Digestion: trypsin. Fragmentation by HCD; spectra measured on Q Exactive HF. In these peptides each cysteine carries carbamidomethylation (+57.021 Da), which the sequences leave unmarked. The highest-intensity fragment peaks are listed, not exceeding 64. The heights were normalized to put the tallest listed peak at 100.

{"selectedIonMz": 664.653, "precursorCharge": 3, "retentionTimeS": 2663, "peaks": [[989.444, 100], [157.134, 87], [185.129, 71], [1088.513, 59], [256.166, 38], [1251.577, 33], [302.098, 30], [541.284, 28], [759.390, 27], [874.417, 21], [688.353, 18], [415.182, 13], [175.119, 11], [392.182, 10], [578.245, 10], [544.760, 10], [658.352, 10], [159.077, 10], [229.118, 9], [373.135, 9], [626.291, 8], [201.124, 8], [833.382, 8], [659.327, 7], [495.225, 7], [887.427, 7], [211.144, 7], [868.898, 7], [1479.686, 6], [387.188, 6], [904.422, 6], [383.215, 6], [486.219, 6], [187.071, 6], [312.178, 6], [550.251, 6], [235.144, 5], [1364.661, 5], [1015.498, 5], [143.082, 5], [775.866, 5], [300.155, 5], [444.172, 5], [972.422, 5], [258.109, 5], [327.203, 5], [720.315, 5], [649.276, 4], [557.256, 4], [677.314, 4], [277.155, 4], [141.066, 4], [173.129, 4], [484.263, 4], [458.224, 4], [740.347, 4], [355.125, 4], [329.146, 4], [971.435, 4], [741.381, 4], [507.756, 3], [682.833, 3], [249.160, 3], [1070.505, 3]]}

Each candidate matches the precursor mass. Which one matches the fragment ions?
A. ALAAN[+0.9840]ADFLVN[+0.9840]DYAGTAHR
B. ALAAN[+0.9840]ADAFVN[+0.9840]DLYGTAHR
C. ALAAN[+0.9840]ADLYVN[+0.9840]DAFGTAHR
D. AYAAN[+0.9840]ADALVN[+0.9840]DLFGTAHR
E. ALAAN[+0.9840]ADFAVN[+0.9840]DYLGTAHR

ALAAN[+0.9840]ADLYVN[+0.9840]DAFGTAHR, option C.

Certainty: 0.99
Ion assignments:
ion	m/z
internal-GT-18	141.07
internal-AA	143.08
a2	157.13
internal-GT	159.08
y1	175.12
b2	185.13
internal-AN[+0.9840]	187.07
internal-DL-28	201.12
internal-DL	229.12
internal-LY-28	249.16
b3	256.17
internal-AAN[+0.9840]	258.11
internal-LY	277.16
internal-ADL	300.16
internal-N[+0.9840]AD	302.10
y2	312.18
b4	327.20
internal-AAN[+0.9840]A	329.15
internal-AN[+0.9840]AD	373.14
y3	383.22
internal-DLY	392.18
internal-N[+0.9840]ADL	415.18
y4	484.26
y9-18^2	486.22
y9^2	495.23
y5	541.28
y10^2	544.76
y11^2	626.29
y12^2	682.83
y6	688.35
y13^2	740.35
b8	741.38
y7	759.39
y14^2	775.87
y15^2	833.38
y16^2	868.90
y8	874.42
y17^2	904.42
y9-18	971.44
y9-17	972.42
y9	989.44
y10-18	1070.51
y10	1088.51
y11	1251.58
y12	1364.66
y13	1479.69